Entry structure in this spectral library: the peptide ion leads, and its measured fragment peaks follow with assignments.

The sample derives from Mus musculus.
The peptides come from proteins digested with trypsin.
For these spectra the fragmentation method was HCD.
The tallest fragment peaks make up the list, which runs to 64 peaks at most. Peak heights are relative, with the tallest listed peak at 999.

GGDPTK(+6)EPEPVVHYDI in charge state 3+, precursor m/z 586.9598
102.056 240 imm(E)
104.053 259
110.072 999 imm(H)
115.051 446 b2
115.087 291
120.081 700
129.103 231
132.102 142 y1
135.123 835
136.076 885 imm(Y)
158.093 227
169.134 300
171.113 154
175.119 277
182.082 158
183.149 285
185.092 152
197.129 251
199.108 337
209.140 153
213.087 153
215.139 202
227.103 439
230.077 450 b3
236.170 180
237.135 389
243.134 367
247.129 170 y2
258.109 182
273.135 138 b6-NH3²⁺
279.098 177
280.163 163
301.130 348
329.149 141
330.687 336
332.160 135
333.223 288 int PTK(+6)
336.203 139 int VVH
344.684 366
345.145 356
356.176 372
363.199 235
363.729 296
400.199 165 int VHY
405.261 162
416.157 203 int HYD
421.724 436 y7²⁺
433.256 473 int PVVH
444.256 223
462.266 483 int PTK(+6)E
543.345 149
547.251 532 y4
596.320 263 int PVVHY
646.320 265 y5
662.311 301
673.326 252 b7-H2O
688.363 219 int PTK(+6)EPE
691.336 618 b7
711.347 238 int PVVHYD
726.452 953
741.389 137
797.489 447
842.441 623 y7
917.431 155 b9
Posterior probability: 99%

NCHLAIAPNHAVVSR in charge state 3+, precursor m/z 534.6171
110.072 999 imm(H)
115.087 32
120.081 73
129.102 51
135.122 58
141.102 32
143.118 50
156.077 100
157.134 125 int LA-CO
158.092 32 y1-NH3
175.119 126 y1
185.128 187 int LA
187.144 118
190.064 52 a2
209.103 50 int HA
212.103 84 int PN
223.155 102 int HL-CO
232.111 49
241.075 60 int CH
244.165 48
245.124 68 y2-NH3
251.150 139 int HL
256.166 37 int AIA
262.151 48 y2
298.213 57 int LAI
303.120 122
321.131 45
322.188 42 int HLA
334.695 220 y6²⁺
337.107 109 b3-H2O
338.092 63 b3-NH3
354.160 36 int CHL
355.118 292 b3
361.219 100 y3
365.685 48
374.690 58
383.204 37 y7-NH3²⁺
391.716 58 y7²⁺
396.709 39
431.239 32 y8-H2O²⁺
431.730 147 y8-NH3²⁺
440.208 44 a4
440.243 308 y8²⁺
456.922 37
460.287 389 y4
462.265 32 y13³⁺
462.599 44 y13³⁺ iso1
467.251 53 y9-NH3²⁺
468.202 122 b4
475.762 190 y9²⁺
506.308 47
522.214 33 b5-NH3
531.325 498 y5
539.240 179 b5
567.823 77 y11²⁺
624.375 33
652.323 106 b6
668.383 157 y6
723.360 113 b7
782.427 76 y7
862.454 60 y8-NH3
879.480 231 y8
934.451 38 b9
950.516 85 y9
Posterior probability: 99%

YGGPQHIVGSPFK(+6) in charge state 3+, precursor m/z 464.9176
101.071 45 imm(Q)
102.055 36
104.053 163
110.072 267 imm(H)
115.087 35
119.049 130
120.081 329 imm(F)
129.102 170
135.122 144 y1-H2O
136.076 999 imm(Y)
136.106 85 y1-NH3
143.118 29
147.044 104
148.076 36
153.133 142 y1
159.091 40
165.054 155
166.086 54
172.072 28
173.092 25
173.128 24
175.119 45
182.081 173
185.165 42
187.144 66
188.071 59
193.097 56 a2
199.180 26
201.123 32
205.097 28
215.139 48
217.133 36 int PF-CO
221.092 50 b2
221.128 34
226.118 46 int PQ
233.095 61
239.113 32
240.134 57
243.108 33
245.128 28 int PF
251.150 26 int HI
261.090 25
263.139 27
275.124 34
300.201 33 y2
305.564 33
324.146 28
397.254 120 y3
449.227 24
476.260 33 int PQHI
477.220 36
499.299 23
502.272 25
541.308 64 y5
579.325 31
587.332 27
589.348 43
590.305 38
615.339 99 y12²⁺
640.375 101 y6
688.422 26
753.458 58 y7
833.428 24
890.518 55 y8
Posterior probability: 99%